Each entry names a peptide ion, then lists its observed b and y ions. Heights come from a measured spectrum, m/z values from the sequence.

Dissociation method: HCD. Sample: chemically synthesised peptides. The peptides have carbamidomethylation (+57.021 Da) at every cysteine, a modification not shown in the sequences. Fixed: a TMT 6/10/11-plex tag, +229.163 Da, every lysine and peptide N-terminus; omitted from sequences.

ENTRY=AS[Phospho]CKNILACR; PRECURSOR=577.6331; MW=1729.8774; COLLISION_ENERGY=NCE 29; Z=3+
M/Z	rel. int.	Annotation
175.119	62	y1
301.207	12	b1
335.150	11	y2
406.187	17	y3
468.206	21	b2
493.251	21	b4++
519.271	29	y4
550.272	30	b5++
552.331	21	y7++
606.814	31	b6++
632.355	100	y5
663.356	23	b7++
698.875	23	b8++
746.398	15	y6
778.890	17	b9++

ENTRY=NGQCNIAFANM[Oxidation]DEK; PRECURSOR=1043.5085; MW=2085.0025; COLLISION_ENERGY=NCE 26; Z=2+
M/Z	rel. int.	Annotation
344.213	14	b1
376.276	25	y1
401.235	7	b2
505.318	100	y2
529.293	18	b3
620.345	7	y3
689.324	11	b4
803.367	24	b5
881.424	28	y5
916.451	61	b6
952.461	36	y6
987.488	59	b7
1099.529	35	y7
1134.556	37	b8
1170.566	60	y8
1205.594	35	b9
1283.650	14	y9
1319.636	10	b10
1397.693	11	y10
1466.672	10	b11
1557.724	16	y11
1581.699	59	b12
1710.741	22	b13
1742.804	8	y13

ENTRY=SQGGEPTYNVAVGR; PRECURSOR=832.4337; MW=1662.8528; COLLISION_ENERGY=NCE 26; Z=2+
M/Z	rel. int.	Annotation
175.119	19	y1
232.140	16	y2
317.202	28	b1
331.209	6	y3
402.246	14	y4
445.261	27	b2
501.314	5	y5
502.282	11	b3
559.304	7	b4
615.357	4	y6
688.346	100	b5
778.421	7	y7
886.447	8	b7
976.521	76	y9
1105.564	4	y10
1162.585	9	y11
1163.553	16	b9
1219.607	25	y12
1262.621	13	b10
1347.665	13	y13
1432.727	8	b12

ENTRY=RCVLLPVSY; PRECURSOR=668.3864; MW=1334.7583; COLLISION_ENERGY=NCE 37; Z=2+
M/Z	rel. int.	Annotation
182.081	23	y1
269.113	32	y2
368.182	2	y3
379.731	37	b4++
386.271	6	b1
436.273	72	b5++
465.234	12	y4
484.799	100	b6++
534.333	29	b7++
546.302	2	b2
577.849	11	b8++
645.370	13	b3
758.454	50	b4
871.539	86	b5
968.591	5	b6
1067.660	10	b7
1154.692	2	b8

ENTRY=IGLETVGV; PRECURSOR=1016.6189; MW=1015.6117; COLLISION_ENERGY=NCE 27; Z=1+
M/Z	rel. int.	Annotation
343.254	28	b1
375.224	1	y4
400.276	12	b2
513.360	26	b3
642.402	58	b4
674.372	1	y7
743.450	63	b5
842.518	100	b6
899.540	32	b7